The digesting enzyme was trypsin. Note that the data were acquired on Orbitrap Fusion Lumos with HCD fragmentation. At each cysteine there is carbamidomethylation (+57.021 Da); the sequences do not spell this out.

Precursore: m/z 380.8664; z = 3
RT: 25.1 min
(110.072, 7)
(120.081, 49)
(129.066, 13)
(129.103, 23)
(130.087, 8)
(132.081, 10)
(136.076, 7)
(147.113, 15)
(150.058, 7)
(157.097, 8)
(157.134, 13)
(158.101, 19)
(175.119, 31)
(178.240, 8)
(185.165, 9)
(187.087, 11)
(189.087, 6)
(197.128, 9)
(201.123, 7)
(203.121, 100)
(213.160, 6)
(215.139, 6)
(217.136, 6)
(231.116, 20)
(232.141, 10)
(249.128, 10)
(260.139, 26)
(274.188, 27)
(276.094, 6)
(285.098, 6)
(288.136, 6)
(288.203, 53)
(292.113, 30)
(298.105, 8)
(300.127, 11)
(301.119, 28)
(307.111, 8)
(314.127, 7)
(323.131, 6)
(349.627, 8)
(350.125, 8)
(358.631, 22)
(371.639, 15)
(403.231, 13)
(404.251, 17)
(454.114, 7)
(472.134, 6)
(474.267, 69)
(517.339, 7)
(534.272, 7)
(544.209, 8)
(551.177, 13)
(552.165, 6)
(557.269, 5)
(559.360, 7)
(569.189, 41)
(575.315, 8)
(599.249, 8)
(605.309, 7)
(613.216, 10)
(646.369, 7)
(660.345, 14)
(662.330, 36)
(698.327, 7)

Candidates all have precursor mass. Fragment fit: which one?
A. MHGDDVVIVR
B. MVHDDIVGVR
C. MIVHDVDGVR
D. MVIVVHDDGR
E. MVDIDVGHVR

Choose D, MVIVVHDDGR. The counts of b and y ions that match are 2 for A, 3 for B, 2 for C, 6 for D and 3 for E.

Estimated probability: 0.98
Peak assignments:
203.121	a2
175.119	y1
231.116	b2
300.127	y5²⁺
232.141	y2
599.249	y5
698.327	y6
110.072	imm(H)